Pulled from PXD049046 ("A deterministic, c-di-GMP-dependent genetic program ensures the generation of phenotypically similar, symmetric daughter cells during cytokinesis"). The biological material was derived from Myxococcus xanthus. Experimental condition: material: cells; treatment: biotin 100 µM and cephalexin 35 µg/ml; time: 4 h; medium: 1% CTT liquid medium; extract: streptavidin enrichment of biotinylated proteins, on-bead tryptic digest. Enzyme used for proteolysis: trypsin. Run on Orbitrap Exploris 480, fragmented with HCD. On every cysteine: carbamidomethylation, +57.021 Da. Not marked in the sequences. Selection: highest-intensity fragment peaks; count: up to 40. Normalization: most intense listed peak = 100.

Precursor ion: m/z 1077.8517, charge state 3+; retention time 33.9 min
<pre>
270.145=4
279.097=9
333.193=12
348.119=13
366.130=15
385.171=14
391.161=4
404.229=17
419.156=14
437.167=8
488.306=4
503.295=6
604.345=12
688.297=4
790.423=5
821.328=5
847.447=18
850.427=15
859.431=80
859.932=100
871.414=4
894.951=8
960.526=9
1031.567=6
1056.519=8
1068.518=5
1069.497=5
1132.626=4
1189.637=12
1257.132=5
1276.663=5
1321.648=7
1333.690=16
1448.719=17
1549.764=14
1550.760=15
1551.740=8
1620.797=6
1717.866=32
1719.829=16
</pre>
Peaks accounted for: 488.306: y4, 1550.760: y28^2, 1056.519: parent-CH4SO^3
Interpretation: MQM[Oxidation]ALESVDHTAASIEEEAEKIQAN[Deamidated]ELVK 25%; else M[Oxidation]QMALESVDHTAASIEEEAEKIQAN[Deamidated]ELVK 15%
Neutral mass: 3230.533 Da